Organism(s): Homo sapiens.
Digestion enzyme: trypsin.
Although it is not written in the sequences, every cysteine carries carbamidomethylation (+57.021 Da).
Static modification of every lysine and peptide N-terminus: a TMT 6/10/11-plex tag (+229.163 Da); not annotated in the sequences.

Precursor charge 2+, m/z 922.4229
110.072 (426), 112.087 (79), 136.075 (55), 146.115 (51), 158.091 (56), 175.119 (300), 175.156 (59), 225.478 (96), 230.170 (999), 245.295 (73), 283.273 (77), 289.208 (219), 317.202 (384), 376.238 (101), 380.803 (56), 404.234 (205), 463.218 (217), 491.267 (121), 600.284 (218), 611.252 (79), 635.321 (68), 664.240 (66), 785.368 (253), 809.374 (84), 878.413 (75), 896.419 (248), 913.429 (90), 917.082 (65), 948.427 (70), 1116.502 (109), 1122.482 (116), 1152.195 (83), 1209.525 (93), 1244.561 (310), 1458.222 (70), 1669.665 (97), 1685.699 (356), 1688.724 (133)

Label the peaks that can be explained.
175.119,y1
600.284,y6
785.368,y8
948.427,y9
1122.482,y11
1209.525,y12
317.202,b1
404.234,b2
491.267,b3
635.321,b5
896.419,b8
1116.502,b10
1244.561,b11
158.091,y1-17
878.413,b8-18
289.208,a1
376.238,a2
110.072,imm. H
112.087,imm. R-17
136.075,imm. Y
230.170,tag ion

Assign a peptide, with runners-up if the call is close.
SSSGSSSSYGQHGSGSR - 99%

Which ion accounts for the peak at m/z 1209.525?
Peak at m/z 1209.525, assigned y12: the last 12 residues (SSSYGQHGSGSR), charge 1+.

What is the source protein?
Hornerin (HRNR, Q86YZ3), residues 275 to 291.

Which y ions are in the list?
y1, y6, y8, y9, y11 and y12.